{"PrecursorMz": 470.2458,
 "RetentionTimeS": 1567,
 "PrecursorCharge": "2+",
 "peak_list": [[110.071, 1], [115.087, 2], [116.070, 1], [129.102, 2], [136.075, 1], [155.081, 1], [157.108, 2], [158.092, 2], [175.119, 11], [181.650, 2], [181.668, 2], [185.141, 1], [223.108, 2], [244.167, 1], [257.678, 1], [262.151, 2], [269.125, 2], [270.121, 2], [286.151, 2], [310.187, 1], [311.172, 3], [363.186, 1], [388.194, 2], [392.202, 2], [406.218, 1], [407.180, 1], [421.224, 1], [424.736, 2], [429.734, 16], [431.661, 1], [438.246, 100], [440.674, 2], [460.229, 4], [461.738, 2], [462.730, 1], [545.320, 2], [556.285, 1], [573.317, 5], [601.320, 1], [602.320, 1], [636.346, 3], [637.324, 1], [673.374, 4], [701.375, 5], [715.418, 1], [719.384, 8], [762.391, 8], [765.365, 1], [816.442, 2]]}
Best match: RM(ox)GYLQR (85%); else something unlisted (15%)
Monoisotopic mass: 938.4756 Da; Bonds covered: 4 of 6; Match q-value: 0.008; Order not shown by the fragments: G3-L5
Peak annotations: 136.075 is immonium Y | 157.108 is y1-H2O | 158.092 is y1-NH3 | 175.119 is y1 | 286.151 is y2-NH3 | 392.202 is y6^2 | 438.246 is precursor-CH4SO^2 | 460.229 is b4-CH4SO | 461.738 is precursor-NH3^2 | 573.317 is b5-CH4SO | 636.346 is y5 | 637.324 is b5 | 701.375 is b6-CH4SO | 719.384 is y6-CH4SO | 765.365 is b6

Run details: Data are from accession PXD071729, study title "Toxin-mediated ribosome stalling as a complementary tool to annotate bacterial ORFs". The sample was taken from Mycobacterium tuberculosis H37Rv. The digesting enzyme was trypsin. MS used: Orbitrap Eclipse.